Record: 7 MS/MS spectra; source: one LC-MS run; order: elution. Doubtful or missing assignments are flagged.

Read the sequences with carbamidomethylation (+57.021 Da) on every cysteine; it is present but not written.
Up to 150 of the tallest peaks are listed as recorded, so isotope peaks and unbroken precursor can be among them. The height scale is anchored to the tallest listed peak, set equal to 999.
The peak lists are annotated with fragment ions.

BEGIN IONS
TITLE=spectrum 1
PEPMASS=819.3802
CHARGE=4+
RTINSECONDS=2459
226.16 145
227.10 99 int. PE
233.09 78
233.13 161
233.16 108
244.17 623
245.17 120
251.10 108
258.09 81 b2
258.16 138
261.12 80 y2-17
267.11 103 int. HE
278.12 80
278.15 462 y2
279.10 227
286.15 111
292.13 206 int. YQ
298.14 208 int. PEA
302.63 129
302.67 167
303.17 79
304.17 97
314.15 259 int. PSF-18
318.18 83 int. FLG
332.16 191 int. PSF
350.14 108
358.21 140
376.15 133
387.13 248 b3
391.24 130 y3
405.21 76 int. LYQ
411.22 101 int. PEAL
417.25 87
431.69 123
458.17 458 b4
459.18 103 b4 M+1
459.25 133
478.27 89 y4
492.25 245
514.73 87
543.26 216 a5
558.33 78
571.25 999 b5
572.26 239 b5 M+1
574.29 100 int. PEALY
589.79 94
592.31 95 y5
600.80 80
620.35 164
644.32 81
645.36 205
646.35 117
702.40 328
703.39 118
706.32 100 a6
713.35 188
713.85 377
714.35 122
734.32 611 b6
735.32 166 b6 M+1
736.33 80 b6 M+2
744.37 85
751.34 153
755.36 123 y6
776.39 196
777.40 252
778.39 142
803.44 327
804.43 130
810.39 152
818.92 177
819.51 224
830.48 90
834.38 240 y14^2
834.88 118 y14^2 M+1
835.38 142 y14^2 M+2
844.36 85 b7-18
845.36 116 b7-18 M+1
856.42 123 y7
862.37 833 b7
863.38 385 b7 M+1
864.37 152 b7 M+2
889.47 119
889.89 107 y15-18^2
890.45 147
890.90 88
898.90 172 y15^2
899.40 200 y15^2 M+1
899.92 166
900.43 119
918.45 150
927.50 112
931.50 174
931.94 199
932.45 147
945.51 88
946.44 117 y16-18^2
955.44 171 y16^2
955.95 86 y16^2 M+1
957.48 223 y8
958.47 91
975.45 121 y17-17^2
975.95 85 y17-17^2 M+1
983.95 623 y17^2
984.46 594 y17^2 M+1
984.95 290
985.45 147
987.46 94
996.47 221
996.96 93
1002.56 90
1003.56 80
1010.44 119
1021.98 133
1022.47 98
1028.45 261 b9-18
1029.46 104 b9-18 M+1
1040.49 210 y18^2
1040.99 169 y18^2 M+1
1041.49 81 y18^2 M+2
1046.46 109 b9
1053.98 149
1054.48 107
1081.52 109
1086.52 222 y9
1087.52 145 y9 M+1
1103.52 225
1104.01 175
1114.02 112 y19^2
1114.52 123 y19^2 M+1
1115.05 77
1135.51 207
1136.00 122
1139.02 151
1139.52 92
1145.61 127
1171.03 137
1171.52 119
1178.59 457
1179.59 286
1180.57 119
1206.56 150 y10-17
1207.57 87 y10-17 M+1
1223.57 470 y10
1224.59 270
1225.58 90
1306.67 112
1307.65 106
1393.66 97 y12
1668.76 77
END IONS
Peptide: CPEALYQPSFLGLECNGIHETTYNSIMK via the M+2 peak
Confidence: confident, 99%
Formula: C143H218N36O46S3 | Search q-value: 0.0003

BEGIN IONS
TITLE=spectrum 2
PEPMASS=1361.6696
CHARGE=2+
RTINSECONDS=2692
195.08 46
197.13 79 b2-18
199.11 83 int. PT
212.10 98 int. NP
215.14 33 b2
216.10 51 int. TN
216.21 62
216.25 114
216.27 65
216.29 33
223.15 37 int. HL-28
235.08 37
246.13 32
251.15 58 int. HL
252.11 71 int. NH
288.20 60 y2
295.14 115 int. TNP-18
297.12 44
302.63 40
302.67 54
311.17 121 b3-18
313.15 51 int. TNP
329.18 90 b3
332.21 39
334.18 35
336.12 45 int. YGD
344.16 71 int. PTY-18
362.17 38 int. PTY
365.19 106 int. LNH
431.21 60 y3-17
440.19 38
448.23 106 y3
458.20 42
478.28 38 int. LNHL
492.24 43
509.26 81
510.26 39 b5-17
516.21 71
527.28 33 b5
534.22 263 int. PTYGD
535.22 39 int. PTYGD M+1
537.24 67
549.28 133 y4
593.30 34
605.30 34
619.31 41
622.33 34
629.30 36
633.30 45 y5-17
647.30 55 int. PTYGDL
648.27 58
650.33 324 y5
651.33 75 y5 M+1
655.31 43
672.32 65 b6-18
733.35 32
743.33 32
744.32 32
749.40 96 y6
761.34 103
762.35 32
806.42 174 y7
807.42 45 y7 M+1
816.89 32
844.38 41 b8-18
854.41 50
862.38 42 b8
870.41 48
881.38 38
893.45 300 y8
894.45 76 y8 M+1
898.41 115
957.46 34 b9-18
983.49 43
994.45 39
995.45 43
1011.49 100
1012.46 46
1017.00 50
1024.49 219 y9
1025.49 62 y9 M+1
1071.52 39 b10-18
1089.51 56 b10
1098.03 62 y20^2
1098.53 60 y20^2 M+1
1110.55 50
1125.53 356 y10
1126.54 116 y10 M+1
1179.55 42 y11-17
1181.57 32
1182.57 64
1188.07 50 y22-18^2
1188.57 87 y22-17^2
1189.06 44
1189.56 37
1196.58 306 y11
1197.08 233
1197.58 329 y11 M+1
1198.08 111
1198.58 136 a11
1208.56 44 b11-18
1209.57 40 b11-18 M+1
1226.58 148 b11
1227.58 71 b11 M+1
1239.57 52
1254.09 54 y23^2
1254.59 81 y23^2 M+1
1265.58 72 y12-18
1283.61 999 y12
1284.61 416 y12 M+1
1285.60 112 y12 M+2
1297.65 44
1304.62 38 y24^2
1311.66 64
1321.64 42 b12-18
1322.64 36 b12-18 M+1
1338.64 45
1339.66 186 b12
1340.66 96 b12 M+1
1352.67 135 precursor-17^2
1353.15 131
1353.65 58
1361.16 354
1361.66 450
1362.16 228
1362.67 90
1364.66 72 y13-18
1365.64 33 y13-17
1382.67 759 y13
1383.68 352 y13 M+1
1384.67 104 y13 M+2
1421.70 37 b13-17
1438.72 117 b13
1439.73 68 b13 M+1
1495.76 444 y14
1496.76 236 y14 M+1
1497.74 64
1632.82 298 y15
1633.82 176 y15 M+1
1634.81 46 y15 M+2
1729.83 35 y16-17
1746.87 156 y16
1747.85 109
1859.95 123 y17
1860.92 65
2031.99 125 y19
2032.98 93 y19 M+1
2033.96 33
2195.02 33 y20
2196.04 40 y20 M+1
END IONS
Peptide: LTNPTYGDLNHLVSATMSGVTTCLR via the M+1 peak
Confidence: confident, 99%
Formula: C115H189N33O39S2 | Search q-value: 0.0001

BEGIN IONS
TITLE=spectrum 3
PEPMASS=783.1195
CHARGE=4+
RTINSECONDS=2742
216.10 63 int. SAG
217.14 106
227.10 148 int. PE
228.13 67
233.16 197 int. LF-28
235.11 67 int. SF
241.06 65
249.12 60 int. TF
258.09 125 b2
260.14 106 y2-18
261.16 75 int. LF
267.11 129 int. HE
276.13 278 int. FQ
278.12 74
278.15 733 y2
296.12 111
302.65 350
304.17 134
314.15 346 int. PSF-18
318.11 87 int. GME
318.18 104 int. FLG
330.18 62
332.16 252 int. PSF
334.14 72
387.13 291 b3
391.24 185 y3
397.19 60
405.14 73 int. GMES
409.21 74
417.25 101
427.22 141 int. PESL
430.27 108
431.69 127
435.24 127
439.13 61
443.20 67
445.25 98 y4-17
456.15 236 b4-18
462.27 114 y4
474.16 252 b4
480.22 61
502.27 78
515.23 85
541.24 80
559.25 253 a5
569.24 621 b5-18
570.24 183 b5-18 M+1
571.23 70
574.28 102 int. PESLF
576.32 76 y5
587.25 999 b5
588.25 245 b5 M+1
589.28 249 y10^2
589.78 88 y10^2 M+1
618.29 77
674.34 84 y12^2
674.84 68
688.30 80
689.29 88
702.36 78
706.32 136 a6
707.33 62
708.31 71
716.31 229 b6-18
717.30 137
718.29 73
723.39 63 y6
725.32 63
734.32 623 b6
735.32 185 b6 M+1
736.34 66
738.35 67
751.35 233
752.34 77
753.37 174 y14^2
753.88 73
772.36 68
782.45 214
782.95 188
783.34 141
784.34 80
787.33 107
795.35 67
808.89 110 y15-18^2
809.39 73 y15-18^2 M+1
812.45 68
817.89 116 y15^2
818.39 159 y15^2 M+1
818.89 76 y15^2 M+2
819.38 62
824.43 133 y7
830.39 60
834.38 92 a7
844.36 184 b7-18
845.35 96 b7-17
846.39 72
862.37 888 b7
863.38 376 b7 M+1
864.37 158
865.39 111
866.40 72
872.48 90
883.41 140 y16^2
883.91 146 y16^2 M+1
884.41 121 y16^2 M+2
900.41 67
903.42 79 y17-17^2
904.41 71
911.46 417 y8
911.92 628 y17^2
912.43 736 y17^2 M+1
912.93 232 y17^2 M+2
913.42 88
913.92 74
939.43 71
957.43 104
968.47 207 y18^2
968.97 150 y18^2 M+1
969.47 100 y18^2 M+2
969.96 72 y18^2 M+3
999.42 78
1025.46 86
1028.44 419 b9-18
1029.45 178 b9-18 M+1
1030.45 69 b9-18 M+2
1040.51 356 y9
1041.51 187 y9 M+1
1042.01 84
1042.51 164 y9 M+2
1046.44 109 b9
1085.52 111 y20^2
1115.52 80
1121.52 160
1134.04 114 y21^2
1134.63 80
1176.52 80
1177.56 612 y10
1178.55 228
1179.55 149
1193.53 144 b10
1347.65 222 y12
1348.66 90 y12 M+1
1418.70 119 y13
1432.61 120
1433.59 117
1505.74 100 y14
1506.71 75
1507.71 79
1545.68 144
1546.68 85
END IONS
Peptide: CPESLFQPSFLGMESAGIHESTFNAIMK via the M+1 peak
Confidence: confident, 98%
Formula: C138H210N34O43S3 | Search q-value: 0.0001

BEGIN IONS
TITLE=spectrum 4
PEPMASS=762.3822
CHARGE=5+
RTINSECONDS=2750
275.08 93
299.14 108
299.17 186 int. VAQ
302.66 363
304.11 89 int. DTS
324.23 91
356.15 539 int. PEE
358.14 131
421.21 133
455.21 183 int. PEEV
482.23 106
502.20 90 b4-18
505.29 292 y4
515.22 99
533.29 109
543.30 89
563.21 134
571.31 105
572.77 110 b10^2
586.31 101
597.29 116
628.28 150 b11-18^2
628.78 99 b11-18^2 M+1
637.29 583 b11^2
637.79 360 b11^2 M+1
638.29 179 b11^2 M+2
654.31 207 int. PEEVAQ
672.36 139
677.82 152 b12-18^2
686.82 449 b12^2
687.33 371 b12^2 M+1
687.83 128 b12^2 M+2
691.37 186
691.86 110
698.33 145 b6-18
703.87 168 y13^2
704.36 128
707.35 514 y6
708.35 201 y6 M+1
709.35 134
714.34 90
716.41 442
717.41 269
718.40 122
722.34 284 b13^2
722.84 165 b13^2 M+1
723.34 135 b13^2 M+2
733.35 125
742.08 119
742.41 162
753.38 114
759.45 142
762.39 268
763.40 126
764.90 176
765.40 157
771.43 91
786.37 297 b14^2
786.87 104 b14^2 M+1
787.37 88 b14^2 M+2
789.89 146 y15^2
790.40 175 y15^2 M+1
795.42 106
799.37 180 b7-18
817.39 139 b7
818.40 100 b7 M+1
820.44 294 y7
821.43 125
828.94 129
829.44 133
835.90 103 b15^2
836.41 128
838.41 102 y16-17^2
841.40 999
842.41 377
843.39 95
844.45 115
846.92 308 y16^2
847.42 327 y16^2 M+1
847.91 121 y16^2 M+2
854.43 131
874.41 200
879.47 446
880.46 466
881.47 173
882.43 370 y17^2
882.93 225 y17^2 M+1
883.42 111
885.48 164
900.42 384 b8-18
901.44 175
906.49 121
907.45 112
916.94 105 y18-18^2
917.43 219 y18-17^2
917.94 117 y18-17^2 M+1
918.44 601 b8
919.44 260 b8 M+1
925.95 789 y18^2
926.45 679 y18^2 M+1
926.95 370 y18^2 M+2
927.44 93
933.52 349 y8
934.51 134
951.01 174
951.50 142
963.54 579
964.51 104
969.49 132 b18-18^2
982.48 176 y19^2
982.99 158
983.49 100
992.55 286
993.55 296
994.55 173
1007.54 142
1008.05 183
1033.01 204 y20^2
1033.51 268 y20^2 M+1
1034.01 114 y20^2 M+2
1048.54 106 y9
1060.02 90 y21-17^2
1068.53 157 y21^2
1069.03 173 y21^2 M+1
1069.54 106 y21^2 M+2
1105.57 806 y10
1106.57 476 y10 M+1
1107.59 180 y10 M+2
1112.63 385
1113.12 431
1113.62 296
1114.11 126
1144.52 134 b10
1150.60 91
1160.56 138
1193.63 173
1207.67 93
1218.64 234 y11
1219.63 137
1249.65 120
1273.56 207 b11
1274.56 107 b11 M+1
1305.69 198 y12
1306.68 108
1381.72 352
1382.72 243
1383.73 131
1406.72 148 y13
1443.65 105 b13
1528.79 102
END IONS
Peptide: EM[Oxidation]SRPVTTPEEVAQVATISANGDTSIGDLISDAMKR via the M+2 peak
Confidence: confident, 99%
Formula: C157H265N45O60S2 | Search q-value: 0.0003

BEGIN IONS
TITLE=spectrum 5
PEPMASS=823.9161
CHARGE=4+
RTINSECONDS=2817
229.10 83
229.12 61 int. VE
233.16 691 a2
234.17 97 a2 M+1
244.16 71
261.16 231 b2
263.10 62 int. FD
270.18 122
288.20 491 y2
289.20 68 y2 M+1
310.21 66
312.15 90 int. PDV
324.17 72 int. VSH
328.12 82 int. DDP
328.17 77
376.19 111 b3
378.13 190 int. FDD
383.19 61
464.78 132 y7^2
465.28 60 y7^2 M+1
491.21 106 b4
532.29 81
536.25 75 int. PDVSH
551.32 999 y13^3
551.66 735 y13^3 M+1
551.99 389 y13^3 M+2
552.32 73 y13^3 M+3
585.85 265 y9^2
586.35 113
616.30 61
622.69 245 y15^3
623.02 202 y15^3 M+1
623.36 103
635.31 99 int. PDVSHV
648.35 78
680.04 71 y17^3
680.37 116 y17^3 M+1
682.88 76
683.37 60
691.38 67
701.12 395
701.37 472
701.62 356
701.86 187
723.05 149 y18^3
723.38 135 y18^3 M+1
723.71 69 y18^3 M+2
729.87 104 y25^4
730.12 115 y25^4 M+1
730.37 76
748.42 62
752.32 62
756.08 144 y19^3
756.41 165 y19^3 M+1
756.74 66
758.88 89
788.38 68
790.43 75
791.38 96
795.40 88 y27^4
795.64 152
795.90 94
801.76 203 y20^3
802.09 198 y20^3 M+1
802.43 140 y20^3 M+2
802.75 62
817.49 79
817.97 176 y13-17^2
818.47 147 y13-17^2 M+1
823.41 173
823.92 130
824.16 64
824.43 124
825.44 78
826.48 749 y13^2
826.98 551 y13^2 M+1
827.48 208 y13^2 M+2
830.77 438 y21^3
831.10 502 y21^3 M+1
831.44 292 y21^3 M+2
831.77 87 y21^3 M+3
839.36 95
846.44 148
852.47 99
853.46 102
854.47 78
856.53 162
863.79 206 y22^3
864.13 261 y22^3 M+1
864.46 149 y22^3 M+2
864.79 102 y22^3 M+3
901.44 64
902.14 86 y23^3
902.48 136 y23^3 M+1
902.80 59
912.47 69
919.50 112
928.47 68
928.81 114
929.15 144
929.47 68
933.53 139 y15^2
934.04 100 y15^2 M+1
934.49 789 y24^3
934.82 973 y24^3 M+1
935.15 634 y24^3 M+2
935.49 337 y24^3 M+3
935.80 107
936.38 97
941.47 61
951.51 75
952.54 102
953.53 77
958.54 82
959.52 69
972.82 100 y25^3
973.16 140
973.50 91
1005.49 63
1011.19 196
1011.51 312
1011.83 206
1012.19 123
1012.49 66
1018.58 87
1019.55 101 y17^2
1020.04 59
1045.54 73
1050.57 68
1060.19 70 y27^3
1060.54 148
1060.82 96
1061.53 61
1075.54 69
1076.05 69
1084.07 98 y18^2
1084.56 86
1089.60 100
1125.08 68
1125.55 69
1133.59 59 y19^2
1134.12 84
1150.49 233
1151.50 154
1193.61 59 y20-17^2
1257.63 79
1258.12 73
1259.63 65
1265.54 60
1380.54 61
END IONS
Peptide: IFDDPDVSHVEGDVDPIRDLEIIREELR via the M+1 peak
Confidence: confident, 99%
Formula: C143H227N39O50 | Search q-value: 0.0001

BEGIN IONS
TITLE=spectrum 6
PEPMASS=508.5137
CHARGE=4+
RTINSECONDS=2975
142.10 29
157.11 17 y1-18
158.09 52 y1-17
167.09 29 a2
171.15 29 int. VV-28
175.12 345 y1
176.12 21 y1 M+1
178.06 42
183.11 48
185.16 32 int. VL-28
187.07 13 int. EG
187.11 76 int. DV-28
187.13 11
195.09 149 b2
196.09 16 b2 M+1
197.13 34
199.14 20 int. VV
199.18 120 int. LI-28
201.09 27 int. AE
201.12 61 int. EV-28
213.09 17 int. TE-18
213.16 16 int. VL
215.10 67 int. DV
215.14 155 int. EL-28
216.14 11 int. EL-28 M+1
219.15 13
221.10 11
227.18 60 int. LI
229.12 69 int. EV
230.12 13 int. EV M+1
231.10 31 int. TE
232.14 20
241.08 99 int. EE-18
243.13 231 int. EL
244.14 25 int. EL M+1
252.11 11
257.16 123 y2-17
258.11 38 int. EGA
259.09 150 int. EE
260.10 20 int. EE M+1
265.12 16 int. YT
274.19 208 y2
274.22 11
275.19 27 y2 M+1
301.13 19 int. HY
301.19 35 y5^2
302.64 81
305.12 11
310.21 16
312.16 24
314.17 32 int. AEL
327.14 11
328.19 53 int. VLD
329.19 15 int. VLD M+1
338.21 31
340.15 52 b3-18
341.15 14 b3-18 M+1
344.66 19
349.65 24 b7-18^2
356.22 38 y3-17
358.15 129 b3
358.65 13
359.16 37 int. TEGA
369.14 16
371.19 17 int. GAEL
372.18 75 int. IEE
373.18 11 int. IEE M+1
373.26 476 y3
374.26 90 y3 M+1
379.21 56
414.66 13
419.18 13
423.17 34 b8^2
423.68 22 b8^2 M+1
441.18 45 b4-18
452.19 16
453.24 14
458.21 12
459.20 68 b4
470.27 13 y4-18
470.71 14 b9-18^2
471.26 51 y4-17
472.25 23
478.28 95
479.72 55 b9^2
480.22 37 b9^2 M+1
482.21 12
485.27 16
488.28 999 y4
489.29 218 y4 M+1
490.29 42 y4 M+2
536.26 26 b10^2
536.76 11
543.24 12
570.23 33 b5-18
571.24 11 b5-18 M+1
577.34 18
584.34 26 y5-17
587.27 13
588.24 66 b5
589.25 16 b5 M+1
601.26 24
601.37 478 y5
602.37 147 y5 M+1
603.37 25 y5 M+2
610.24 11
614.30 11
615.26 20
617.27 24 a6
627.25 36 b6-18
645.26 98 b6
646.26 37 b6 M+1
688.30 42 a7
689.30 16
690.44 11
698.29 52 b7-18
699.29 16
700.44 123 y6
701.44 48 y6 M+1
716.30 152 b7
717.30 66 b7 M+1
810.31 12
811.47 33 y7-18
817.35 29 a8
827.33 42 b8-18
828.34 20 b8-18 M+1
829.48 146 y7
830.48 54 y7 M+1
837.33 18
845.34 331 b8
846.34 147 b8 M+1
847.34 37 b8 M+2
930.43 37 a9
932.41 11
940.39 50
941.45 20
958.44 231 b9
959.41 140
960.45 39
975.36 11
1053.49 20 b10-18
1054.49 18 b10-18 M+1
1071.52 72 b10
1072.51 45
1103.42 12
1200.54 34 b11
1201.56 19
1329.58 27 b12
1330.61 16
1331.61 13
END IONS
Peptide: GHYTEGAELIEEVLDVVR via the M+2 peak
Confidence: confident, 99%
Formula: C89H141N23O31 | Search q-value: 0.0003

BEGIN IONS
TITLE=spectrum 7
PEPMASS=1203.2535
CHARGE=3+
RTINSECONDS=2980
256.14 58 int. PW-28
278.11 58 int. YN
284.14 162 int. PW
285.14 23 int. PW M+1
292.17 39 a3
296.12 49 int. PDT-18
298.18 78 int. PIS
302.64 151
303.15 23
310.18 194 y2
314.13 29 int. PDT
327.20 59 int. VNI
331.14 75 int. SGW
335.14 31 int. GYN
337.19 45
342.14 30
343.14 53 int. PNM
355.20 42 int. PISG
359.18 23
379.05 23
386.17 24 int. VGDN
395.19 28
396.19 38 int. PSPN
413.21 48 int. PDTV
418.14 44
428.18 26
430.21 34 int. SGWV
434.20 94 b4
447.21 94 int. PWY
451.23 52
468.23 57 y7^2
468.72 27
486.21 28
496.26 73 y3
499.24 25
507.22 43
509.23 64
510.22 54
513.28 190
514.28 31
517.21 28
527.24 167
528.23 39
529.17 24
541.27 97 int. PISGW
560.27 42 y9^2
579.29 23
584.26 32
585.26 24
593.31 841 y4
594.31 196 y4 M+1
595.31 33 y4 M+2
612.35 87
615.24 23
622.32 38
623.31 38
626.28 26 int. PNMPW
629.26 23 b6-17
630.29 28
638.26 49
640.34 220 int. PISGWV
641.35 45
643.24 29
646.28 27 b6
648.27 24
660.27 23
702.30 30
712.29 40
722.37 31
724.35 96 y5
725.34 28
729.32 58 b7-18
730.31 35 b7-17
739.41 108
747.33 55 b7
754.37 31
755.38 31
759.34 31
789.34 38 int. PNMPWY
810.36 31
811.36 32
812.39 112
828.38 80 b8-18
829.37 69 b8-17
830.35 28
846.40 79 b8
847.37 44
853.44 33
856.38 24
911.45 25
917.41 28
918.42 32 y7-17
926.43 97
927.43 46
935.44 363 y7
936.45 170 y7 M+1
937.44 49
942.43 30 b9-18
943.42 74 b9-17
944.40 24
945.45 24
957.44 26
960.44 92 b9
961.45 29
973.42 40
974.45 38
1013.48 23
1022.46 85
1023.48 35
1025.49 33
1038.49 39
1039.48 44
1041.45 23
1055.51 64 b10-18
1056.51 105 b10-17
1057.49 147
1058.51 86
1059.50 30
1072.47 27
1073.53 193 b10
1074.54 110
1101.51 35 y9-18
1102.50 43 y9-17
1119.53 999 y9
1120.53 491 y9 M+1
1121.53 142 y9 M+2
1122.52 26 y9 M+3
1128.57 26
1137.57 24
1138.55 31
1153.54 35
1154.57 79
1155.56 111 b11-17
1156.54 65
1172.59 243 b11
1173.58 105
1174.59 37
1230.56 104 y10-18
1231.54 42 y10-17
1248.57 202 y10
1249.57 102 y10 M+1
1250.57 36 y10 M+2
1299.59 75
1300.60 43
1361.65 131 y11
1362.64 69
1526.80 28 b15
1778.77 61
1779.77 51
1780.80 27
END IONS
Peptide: VGYNPDTVNIVPISGWVGDNM[Oxidation]LEPSPNMPWYK via the M+2 peak
Confidence: likely, 80%
Not ruled out: VGYNPDTVNIVPISGWVGDN[Deamidated]M[Oxidation]LEPSPNMPWYK via the M+1 peak - unlikely, 5%

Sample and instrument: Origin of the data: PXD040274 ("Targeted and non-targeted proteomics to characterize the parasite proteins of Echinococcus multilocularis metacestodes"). The sample originates from Echinococcus multilocularis. Experimental condition: material: metacestode vesicle tissue; method: nanoLC C18, Q Exactive, data-dependent label-free. Protein digestion was performed with trypsin. Precursor fragmentation: HCD.